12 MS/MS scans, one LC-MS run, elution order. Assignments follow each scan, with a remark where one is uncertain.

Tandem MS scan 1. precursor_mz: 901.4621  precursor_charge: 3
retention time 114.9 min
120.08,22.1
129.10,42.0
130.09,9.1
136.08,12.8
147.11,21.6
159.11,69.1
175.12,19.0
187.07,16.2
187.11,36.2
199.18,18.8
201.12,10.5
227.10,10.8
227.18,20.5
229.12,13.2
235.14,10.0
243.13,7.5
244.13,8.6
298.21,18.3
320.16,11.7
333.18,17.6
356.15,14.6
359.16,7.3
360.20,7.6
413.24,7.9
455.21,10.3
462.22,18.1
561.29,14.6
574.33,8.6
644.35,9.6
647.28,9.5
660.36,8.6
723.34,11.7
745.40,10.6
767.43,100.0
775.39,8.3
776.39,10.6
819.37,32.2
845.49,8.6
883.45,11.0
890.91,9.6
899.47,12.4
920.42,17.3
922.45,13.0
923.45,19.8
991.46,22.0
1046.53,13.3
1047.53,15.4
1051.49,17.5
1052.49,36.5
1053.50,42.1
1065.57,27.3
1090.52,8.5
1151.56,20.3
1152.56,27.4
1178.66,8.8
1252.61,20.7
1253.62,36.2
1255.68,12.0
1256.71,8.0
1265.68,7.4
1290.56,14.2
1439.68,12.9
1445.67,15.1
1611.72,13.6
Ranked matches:
#1 LLALM[+15.9949]AQEQKLPEEVATPTTDEEK picked at isotope +2 85%
Molecular formula: C116H194N28O43S
Monoisotopic mass: 2699.3575 Da
Cleavages seen: 8 of 23
Order not fixed by the main ion series: L4-L11, P12-E14, P18-E23
Annotated peaks:
y1-18: 129.10
y7: 819.37
y9: 991.46
y1: 147.11
b2: 227.18
a2: 199.18
b3: 298.21
y8: 920.42
y13: 1445.67
y13^2+: 723.34
y1-17: 130.09
y10: 1090.52

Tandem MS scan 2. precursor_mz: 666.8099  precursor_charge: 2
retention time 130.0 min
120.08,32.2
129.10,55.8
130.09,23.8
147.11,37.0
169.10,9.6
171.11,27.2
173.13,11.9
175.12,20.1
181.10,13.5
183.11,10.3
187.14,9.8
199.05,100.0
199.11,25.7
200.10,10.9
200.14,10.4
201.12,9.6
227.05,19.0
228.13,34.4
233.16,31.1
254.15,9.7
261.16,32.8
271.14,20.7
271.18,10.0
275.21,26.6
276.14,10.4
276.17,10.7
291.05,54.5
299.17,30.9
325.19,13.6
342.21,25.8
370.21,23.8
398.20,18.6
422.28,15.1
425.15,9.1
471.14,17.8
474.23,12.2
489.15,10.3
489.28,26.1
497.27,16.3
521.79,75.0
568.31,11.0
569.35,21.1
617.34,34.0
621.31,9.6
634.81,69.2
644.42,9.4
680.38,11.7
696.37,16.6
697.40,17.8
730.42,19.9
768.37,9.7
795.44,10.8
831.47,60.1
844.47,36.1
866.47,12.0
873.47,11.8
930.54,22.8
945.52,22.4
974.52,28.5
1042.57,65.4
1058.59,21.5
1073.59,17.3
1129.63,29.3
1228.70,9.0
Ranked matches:
#1 C[+39.9949]M[+15.9949]PTFQFFKK 90%
Monoisotopic mass: 1331.6043 Da
Cleavages seen: 8 of 9
Order not fixed by the main ion series: C1-M2
Annotated peaks:
y8^2+: 521.79
p-64^2+: 634.81
y8: 1042.57
y1-18: 129.10
b2: 291.05
y1: 147.11
y6: 844.47
imm. F: 120.08
y2: 275.21
y1-17: 130.09
y7: 945.52
y4: 569.35
b2-64: 227.05
y5: 697.40
b4-18: 471.14
y3: 422.28
internal-PTFQ: 474.23
y5-17: 680.38
b4: 489.15
internal-PTFQFF: 768.37
internal-PTFQF: 621.31
b4-64: 425.15

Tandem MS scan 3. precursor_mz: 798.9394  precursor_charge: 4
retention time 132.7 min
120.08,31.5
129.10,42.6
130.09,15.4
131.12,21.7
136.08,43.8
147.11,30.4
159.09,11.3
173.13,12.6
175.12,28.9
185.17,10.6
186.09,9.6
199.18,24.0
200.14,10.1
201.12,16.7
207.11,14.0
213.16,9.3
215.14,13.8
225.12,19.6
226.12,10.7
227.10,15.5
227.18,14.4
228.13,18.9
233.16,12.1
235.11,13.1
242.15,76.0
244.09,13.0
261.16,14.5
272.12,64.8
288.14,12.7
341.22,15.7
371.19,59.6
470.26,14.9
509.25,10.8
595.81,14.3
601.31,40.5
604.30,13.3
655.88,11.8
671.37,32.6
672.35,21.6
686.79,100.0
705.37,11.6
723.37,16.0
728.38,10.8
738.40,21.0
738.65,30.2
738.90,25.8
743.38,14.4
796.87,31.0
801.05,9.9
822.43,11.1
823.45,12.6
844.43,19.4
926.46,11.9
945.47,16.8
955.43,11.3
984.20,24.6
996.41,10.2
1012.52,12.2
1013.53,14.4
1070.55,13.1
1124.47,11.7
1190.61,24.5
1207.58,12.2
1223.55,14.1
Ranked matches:
#1 IQPPSAQLEVQAGQVDVKLPEGHVPEGAGLK picked at isotope +1 45%
#2 IQPPSAQ[+0.9840]LEVQAGQVDVKLPEGHVPEGAGLK 10%
A deamidated peptide is hard to tell from a heavier isotope of the unmodified one.
Annotated peaks for the first candidate:
b2: 242.15
y1-18: 129.10
y7: 671.37
y1: 147.11
y29^4+ iso1: 738.65
y29^4+ iso2: 738.90
y29^3+: 984.20
y12: 1190.61
y29^4+: 738.40
b2-17: 225.12
y1-17: 130.09
y12^2+: 595.81
y16^2+: 823.45

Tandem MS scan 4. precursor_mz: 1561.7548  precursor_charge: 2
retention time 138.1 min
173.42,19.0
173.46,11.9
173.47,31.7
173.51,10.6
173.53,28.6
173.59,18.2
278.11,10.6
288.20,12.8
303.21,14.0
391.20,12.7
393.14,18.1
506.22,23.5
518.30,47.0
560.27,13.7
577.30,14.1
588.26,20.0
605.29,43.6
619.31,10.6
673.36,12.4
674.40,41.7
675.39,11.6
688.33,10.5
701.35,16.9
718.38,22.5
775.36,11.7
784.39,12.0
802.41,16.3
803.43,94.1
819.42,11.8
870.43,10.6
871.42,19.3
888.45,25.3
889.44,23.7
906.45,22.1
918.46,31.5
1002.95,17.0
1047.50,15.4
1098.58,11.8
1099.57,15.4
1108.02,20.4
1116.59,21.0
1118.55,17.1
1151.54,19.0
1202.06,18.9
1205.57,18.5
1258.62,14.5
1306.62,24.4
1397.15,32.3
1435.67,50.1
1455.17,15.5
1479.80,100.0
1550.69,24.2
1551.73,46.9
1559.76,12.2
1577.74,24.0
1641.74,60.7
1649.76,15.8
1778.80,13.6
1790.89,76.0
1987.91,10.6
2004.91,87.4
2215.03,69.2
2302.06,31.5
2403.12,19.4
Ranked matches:
#1 VLDNYLTSPLPEEVDETSAEDEGVSQRK picked at isotope +2 99%
Molecular formula: C132H210N34O53
Monoisotopic mass: 3119.4782 Da
Cleavages seen: 19 of 27
Order not fixed by the main ion series: V1-D3, N4-Y5, P9-L10, P11-E12, G23-V24, S25-Q26, R27-K28
Annotated peaks:
y7: 803.43
y18: 2004.91
y20: 2215.03
y13: 1435.67
y4: 518.30
p-18^2+: 1551.73
b5: 605.29
y6: 674.40
y25^2+: 1397.15
y21: 2302.06
y8: 918.46
b8-18: 888.45
y12: 1306.62
y14: 1550.69
internal-LDNY: 506.22
b6: 718.38
b8: 906.45
b10: 1116.59
y20^2+: 1108.02
b5-17: 588.26
y22: 2403.12
y21^2+: 1151.54
y22^2+: 1202.06
y11: 1205.57
internal-DNY: 393.14
y10: 1118.55
y18^2+: 1002.95
b6-17: 701.35
y15: 1649.76
b10-17: 1099.57
y9: 1047.50
a5: 577.30
y2: 303.21
y16: 1778.80
internal-NYL: 391.20
b7: 819.42
b10-18: 1098.58
internal-NY: 278.11

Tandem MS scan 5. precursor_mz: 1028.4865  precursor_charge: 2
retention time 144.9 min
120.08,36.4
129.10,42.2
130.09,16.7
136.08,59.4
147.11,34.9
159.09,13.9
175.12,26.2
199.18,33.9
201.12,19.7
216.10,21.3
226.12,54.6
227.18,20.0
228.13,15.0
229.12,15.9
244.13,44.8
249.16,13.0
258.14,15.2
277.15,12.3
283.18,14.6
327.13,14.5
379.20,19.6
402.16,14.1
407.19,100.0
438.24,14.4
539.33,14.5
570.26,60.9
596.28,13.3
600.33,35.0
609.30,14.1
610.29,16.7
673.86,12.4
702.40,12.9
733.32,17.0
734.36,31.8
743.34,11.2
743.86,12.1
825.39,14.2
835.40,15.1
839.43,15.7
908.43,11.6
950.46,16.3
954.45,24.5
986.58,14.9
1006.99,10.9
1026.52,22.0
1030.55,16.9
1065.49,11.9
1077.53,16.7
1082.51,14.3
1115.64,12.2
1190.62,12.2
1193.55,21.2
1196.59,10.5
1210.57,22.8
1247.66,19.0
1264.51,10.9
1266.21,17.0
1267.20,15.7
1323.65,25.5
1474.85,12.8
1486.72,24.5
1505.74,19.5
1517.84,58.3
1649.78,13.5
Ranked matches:
#1 [+43.0058]-SLYYYIQQDTKGDYQK 90%
Molecular formula: C93H134N22O31
Monoisotopic mass: 2054.9585 Da
Cleavages seen: 11 of 15
Order not fixed by the main ion series: S1-L2, T10-K11, G12-D13, Y14-Q15
Annotated peaks:
b3: 407.19
b4: 570.26
imm. Y: 136.08
b2-18: 226.12
b2: 244.13
y1-18: 129.10
y1: 147.11
y11: 1323.65
y8: 954.45
y12: 1486.72
y10: 1210.57
y10-17: 1193.55
a3: 379.20
b5: 733.32
y1-17: 130.09
y5: 610.29
y7: 839.43
y2-17: 258.14
internal-YY: 327.13
y3: 438.24
y9: 1082.51
y13^2+: 825.39
y13: 1649.78
internal-LY-28: 249.16
internal-LY: 277.15
y12^2+: 743.86
y9-17: 1065.49

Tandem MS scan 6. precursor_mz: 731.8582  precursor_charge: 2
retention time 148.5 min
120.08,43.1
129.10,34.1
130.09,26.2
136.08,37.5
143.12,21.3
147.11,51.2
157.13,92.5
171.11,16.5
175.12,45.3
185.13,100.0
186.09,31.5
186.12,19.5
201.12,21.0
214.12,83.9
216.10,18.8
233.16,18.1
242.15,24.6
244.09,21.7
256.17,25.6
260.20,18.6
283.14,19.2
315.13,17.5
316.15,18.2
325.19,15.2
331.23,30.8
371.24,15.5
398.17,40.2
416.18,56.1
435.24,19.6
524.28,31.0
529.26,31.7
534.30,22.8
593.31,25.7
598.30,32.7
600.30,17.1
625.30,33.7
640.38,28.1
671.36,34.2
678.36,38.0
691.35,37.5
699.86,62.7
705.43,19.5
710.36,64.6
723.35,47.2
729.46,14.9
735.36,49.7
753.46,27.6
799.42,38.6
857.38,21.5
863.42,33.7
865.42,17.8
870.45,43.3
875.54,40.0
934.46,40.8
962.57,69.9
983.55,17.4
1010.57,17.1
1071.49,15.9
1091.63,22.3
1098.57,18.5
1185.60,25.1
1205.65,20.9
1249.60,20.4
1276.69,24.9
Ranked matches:
#1 [+43.0058]-GISDLAQHYLM[+15.9949]R 85%
Molecular formula: C62H99N19O20S
Monoisotopic mass: 1461.7034 Da
Cleavages seen: 8 of 11
Order not fixed by the main ion series: G1-I2, S3-D4, L10-M11
Annotated peaks:
b2: 214.12
p-64^2+: 699.86
b4: 416.18
y5: 735.36
p-17^2+: 723.35
y1: 175.12
y7-64: 870.45
y7: 934.46
b4-18: 398.17
y6-64: 799.42
imm. Y: 136.08
y5-64: 671.36
y6: 863.42
y10^2+: 625.30
y4: 598.30
b5: 529.26
y8^2+: 524.28
y10-64^2+: 593.31
y10-64: 1185.60
y4-64: 534.30
y10: 1249.60
y3: 435.24
a2: 186.12
b3-18: 283.14
y9-64: 1098.57
internal-ISD: 316.15
b8: 865.42
b6: 600.30
y3-64: 371.24

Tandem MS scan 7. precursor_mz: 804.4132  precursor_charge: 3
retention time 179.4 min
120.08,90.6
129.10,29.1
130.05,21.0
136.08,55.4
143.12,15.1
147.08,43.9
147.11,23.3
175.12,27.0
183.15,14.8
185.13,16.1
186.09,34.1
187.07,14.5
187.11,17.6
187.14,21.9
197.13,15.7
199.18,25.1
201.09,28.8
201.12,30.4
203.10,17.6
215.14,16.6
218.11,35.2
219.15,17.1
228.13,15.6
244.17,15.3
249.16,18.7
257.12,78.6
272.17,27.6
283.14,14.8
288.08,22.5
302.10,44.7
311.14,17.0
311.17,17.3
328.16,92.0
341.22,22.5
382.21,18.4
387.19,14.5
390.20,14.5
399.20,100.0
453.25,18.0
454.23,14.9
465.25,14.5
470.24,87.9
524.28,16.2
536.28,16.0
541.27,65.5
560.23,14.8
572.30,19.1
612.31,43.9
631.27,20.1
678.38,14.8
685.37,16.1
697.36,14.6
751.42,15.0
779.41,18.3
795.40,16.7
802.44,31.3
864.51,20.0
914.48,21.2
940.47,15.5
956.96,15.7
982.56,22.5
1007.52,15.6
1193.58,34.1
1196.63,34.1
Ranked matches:
#1 [+43.0058]-AAAAAAAAAPAAAATAPTTAATTAATAAQ 40%
Annotated peaks:
b5: 399.20
b4: 328.16
b6: 470.24
b3: 257.12
b7: 541.27
b8: 612.31
y1: 147.08
y2: 218.11
b2: 186.09
y2-17: 201.09
y1-17: 130.05
internal-AAAP: 311.17

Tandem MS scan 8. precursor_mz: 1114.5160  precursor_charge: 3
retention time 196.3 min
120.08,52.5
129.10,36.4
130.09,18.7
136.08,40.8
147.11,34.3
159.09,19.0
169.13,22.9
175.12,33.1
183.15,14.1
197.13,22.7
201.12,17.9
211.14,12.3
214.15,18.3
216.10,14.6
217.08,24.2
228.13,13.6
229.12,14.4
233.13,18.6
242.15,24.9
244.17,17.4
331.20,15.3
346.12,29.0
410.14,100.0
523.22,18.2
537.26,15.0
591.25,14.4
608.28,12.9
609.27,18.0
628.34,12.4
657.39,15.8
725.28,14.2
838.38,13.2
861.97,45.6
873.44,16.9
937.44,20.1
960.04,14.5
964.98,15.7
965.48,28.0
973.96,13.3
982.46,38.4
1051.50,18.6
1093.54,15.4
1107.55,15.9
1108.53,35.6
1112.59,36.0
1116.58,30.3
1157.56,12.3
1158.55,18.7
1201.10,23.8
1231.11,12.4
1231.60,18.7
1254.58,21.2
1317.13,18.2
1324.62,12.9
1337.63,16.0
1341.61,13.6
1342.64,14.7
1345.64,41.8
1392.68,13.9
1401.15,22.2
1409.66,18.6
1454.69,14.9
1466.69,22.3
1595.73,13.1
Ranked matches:
#1 DFM[+15.9949]IQGGDFVNGDGTGVASIYRGPFADENFK picked at isotope +1 85%
Molecular formula: C148H214N38O49S
Monoisotopic mass: 3339.5143 Da
Cleavages seen: 9 of 30
Order not fixed by the main ion series: D1-M3, G7-D8, V10-D13, G14-D27, E28-F30
Annotated peaks:
b3: 410.14
imm. F: 120.08
y26^2+: 1345.64
imm. Y: 136.08
y1-18: 129.10
y1: 147.11
y27-17^2+: 1401.15
y1-17: 130.09
y27^2+: 1409.66
y25^2+: 1317.13
b4: 523.22
y18^2+: 964.98
y4: 537.26
internal-GTG: 216.10
internal-GVA: 228.13
y23^2+: 1231.11
y22^2+: 1157.56

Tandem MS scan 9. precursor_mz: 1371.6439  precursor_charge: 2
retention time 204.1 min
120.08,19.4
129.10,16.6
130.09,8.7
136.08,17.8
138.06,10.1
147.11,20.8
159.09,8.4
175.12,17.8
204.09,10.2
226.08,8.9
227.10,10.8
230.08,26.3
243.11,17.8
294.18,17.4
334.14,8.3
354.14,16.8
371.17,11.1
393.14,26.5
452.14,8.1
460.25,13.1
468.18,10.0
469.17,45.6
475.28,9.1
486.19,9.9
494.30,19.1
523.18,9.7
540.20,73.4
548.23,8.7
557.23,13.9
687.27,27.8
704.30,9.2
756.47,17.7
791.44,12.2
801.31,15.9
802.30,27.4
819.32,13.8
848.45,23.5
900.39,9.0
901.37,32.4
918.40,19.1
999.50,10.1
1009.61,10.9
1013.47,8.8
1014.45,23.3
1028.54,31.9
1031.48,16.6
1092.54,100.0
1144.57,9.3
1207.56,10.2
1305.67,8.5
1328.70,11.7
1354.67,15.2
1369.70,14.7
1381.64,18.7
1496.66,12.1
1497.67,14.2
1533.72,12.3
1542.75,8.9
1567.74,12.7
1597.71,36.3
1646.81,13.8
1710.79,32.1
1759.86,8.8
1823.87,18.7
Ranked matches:
#1 QNQDAFDVIITDSSDPM[+15.9949]GPAESLFK picked at isotope +1 98%
Molecular formula: C118H181N29O44S
Monoisotopic mass: 2740.2538 Da
Cleavages seen: 17 of 24
Order not fixed by the main ion series: Q1-N2, P16-M17, G18-E21, S22-L23
Annotated peaks:
y10: 1092.54
b5-17: 540.20
b4-17: 469.17
y15: 1597.71
b8-17: 901.37
y16: 1710.79
y10-64: 1028.54
b6-17: 687.27
b7-17: 802.30
y8: 848.45
b9-17: 1014.45
y1: 147.11
imm. F: 120.08
y4: 494.30
b8: 918.40
y13: 1381.64
y17: 1823.87
b2: 243.11
y2: 294.18
b3-17: 354.14
b9: 1031.48
y1-18: 129.10
b7-18: 801.31
y14 iso1: 1497.67
b5: 557.23
b7: 819.32
y14: 1496.66
b3: 371.17
y11: 1207.56
b4-18: 468.18
b4: 486.19
b10: 1144.57
b6: 704.30
b8-18: 900.39
b2-17: 226.08
b9-18: 1013.47
y1-17: 130.09

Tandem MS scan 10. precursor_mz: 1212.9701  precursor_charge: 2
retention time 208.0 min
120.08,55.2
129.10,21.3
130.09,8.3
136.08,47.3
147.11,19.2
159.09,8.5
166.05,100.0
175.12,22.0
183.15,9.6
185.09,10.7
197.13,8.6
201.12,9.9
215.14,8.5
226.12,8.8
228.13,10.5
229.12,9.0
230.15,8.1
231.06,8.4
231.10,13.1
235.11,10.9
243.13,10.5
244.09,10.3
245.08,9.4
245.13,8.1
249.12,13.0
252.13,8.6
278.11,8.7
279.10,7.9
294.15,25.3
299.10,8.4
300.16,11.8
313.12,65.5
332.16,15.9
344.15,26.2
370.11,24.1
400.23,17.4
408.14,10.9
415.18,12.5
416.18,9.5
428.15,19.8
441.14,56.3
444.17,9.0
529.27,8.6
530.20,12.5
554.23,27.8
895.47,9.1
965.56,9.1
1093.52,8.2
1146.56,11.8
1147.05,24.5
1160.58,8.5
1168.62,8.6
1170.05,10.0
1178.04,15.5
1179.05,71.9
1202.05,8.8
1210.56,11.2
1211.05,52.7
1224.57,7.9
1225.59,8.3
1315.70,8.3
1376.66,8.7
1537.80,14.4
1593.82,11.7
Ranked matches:
#1 DDLADYGGYDGGYVQDYEDFM[+15.9949] picked at isotope +1 75%
Annotated peaks:
y1: 166.05
y2: 313.12
imm. F: 120.08
imm. Y: 136.08
b3: 344.15
y3: 428.15
y2-64: 249.12
b5: 530.20
b4: 415.18
internal-DLA: 300.16
internal-DYE: 408.14
internal-YGG: 278.11
b2: 231.06

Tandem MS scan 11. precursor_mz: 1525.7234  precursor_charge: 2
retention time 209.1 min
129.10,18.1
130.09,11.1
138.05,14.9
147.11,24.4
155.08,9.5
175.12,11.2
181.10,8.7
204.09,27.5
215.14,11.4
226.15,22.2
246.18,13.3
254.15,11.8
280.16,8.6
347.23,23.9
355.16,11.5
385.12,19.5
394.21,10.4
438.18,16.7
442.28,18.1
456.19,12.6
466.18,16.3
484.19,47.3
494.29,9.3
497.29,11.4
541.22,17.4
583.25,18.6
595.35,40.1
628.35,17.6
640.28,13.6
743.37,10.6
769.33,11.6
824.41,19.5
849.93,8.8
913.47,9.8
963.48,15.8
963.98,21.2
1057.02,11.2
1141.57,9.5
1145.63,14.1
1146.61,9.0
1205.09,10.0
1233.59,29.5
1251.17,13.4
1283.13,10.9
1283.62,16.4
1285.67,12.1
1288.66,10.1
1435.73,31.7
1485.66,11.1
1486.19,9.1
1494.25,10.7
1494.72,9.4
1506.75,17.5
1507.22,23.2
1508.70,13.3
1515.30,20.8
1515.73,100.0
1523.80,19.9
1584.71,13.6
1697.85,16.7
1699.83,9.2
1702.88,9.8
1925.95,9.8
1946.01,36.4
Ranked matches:
#1 C[+57.0215]APGVVGPAEADIDFDIIRNDNDTFTVK picked at isotope +1 90%
Molecular formula: C132H205N35O46S
Monoisotopic mass: 3048.4499 Da
Cleavages seen: 11 of 27
Order not fixed by the main ion series: C1-V5, P8-D12, I13-D14, F15-D21, N22-D23
Annotated peaks:
y5: 595.35
y22^2+: 1233.59
y1: 147.11
y3: 347.23
y16^2+ iso1: 963.98
y7: 824.41
y1-18: 129.10
y14: 1697.85
y16^2+: 963.48
y2: 246.18
internal-PGV: 254.15
internal-GPAE: 355.16
y1-17: 130.09
y23^2+: 1283.13
y21^2+: 1205.09
y16: 1925.95
y4: 494.29

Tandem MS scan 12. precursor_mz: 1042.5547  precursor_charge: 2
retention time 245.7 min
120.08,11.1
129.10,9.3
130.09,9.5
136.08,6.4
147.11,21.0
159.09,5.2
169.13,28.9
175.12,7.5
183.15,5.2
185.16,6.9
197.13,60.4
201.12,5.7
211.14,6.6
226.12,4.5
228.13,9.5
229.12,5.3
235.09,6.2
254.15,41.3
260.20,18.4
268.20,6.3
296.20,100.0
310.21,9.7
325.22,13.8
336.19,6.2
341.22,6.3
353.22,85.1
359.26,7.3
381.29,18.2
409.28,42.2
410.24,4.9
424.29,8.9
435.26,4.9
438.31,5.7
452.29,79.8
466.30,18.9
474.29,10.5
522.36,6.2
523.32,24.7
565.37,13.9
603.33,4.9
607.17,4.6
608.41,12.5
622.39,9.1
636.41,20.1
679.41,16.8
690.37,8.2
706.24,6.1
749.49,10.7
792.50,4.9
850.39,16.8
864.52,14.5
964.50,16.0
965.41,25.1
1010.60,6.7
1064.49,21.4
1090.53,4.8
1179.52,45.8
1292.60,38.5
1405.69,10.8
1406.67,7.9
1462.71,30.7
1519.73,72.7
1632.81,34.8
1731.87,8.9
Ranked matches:
#1 [+43.0058]-LPVVIGGLLDVDC[+57.0215]SEDVIK 80%
Annotated peaks:
internal-PVV: 296.20
b3: 353.22
b4: 452.29
y14: 1519.73
internal-PV: 197.13
y10: 1179.52
internal-PVVI: 409.28
b2: 254.15
y11: 1292.60
y15: 1632.81
y13: 1462.71
internal-PV-28: 169.13
internal-PVVIGG: 523.32
y9: 1064.49
y1: 147.11
internal-PVVIG: 466.30
y2: 260.20
b7: 679.41
y7: 850.39
y18^2+: 964.50
b5: 565.37
a3: 325.22
y12: 1405.69
y4: 474.29
internal-IGG: 228.13
y1-17: 130.09
a1: 129.10
b6: 622.39
a4: 424.29
y16: 1731.87
y6: 690.37
y3: 359.26
internal-IGGL: 341.22
internal-LD-28: 201.12
internal-LD: 229.12
b8: 792.50
y5: 603.33

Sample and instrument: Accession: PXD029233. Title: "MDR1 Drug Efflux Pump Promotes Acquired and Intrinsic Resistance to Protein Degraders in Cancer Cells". The sample derives from Homo sapiens. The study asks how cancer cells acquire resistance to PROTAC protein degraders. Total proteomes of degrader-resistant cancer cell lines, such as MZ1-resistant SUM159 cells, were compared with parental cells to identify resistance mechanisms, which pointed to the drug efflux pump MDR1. Experimental condition: strain: SUM159; material: cancer cells; resistance: MZ1-resistant; extract: total proteome. Cleavage enzyme: trypsin. Note that fragmentation was by HCD.